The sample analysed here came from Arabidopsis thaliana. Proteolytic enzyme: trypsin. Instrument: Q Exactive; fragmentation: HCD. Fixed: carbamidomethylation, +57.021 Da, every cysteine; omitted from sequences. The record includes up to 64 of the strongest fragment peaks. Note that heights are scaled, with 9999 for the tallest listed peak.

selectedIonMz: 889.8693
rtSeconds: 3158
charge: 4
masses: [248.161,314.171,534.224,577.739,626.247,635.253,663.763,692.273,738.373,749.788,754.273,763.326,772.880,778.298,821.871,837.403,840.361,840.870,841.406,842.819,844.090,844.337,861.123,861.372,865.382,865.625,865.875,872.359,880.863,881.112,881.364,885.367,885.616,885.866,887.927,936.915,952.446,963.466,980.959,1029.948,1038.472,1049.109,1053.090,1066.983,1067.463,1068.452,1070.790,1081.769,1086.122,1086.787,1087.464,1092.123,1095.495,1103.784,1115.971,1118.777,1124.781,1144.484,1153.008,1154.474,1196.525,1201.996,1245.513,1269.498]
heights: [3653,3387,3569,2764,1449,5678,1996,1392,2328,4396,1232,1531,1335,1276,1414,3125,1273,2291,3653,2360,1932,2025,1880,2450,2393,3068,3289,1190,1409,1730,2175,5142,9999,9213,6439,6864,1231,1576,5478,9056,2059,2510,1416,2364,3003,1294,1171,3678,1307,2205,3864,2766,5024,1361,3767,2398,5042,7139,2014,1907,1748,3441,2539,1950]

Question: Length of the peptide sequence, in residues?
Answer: Its length is 31 residues.

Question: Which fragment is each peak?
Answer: parent-NH3++++ 885.616 | parent-NH3++++ iso1 885.866 | y17++ 1029.948 | y20++ 1144.484 | y15++ 936.915 | y15-H3PO4++ 887.927 | b11++ 635.253 | y17-H3PO4++ 980.959 | parent-H2O++++ 885.367 | y29+++ 1124.781 | y20-H3PO4++ 1095.495 | b14++ 749.788 | y18++ 1087.464 | y19++ 1115.971 | y28+++ 1081.769 | y2 248.161 | b9++ 534.224 | y21++ 1201.996 | b3 314.171 | parent-H3PO4++++ iso2 865.875 | y14-H3PO4++ 837.403 | parent-H3PO4++++ iso1 865.625 | b10++ 577.739 | y22++ 1245.513 | parent-H3PO4++++ 865.382 | y19-H3PO4++ 1066.983 | b16++ 842.819 | y12++ 738.373 | y18-H3PO4++ 1038.472 | y21-H3PO4++ 1153.008 | b12++ 663.763 | b11 1269.498 | b10 1154.474 | y22-H3PO4++ 1196.525 | y8 963.466 | y20+++ 763.326 | b11-H2O++ 626.247 | y13++ 821.871 | b13++ 692.273 | y13-H3PO4++ 772.880 | b15++ 778.298 | y16-H3PO4++ 952.446

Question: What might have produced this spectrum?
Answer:
  ALESM(+15.99)M(+15.99)KDESDGGDGETES(+79.97)QRLDEEEQTVTK, probable

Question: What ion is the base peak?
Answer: For m/z 885.616, the assignment is parent-NH3++++: the whole peptide after loss of ammonia.

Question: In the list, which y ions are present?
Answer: y2, y8, y12, y13, y15, y17, y18, y19, y20, y21, y22, y28 and y29.

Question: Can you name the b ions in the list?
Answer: b3, b9, b10, b11, b12, b13, b14, b15 and b16.